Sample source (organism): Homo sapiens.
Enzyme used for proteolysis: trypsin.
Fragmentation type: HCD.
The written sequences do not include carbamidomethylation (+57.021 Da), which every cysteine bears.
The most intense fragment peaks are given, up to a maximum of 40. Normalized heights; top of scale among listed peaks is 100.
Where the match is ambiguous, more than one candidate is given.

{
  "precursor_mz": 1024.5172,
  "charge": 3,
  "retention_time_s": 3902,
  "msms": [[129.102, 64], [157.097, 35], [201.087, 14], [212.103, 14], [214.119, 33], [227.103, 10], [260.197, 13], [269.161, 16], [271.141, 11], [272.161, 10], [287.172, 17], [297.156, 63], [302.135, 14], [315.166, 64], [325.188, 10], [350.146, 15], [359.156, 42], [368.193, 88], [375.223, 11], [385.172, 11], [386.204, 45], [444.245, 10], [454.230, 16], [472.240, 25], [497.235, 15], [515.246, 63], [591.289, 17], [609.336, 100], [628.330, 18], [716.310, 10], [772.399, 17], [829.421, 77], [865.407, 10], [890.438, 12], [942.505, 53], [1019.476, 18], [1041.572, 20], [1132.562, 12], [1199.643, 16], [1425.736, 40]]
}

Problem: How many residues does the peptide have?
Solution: Residue count: 29.

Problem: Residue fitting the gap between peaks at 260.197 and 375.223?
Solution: The gap is 115.026, which matches aspartate (D), residue mass 115.027.

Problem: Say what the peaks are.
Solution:
m/z 609.336: y5
m/z 368.193: b4-H2O
m/z 829.421: y7
m/z 129.102: a1
m/z 315.166: b3
m/z 515.246: b5
m/z 297.156: b3-H2O
m/z 942.505: y8
m/z 386.204: b4
m/z 359.156: internal GTAE
m/z 1425.736: y13
m/z 157.097: b1
m/z 214.119: b2
m/z 1041.572: y9
m/z 628.330: b6
m/z 287.172: a3
m/z 772.399: y6
m/z 1199.643: y11
m/z 497.235: b5-H2O
m/z 350.146: internal DHP
m/z 302.135: internal TAE
m/z 201.087: internal AE
m/z 260.197: y2
m/z 375.223: y3
m/z 385.172: internal PESA
m/z 227.103: internal PE

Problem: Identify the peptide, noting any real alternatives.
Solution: [+43.0058]-LGTAEIEDAIADHPAVPESAVIGYPHDIK
Chance of being right: 0.99